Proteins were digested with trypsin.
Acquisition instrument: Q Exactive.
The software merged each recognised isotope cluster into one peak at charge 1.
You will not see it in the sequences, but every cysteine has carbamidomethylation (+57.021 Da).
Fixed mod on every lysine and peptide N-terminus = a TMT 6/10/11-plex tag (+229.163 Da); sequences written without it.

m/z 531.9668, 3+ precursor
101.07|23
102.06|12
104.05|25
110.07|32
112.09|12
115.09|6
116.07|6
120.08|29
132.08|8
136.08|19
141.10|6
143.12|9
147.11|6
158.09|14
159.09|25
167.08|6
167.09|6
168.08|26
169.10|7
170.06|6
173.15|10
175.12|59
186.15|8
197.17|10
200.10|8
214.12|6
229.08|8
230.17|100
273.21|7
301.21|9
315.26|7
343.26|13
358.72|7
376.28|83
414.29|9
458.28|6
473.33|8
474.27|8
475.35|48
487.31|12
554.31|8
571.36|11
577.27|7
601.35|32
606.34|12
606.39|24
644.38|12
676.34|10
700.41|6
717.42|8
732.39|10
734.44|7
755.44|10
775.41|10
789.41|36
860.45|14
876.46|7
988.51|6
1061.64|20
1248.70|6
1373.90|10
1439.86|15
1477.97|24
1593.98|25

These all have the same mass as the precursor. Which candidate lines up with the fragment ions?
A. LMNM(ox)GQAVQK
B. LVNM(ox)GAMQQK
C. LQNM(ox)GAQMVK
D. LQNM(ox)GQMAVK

LQNM(ox)GAQMVK, option C. b and y ions matched: 2 for A, 2 for B, 9 for C and 5 for D.

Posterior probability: 0.99
Ion assignments: 376.28 y1+; 475.35 y2+; 606.39 y3+; 734.44 y4+; 343.26 b1+; 732.39 b4+; 789.41 b5+; 860.45 b6+; 988.51 b7+; 717.42 y4-NH3+; 315.26 a1+; 101.07 immonium Q; 104.05 immonium M; 230.17 intact tag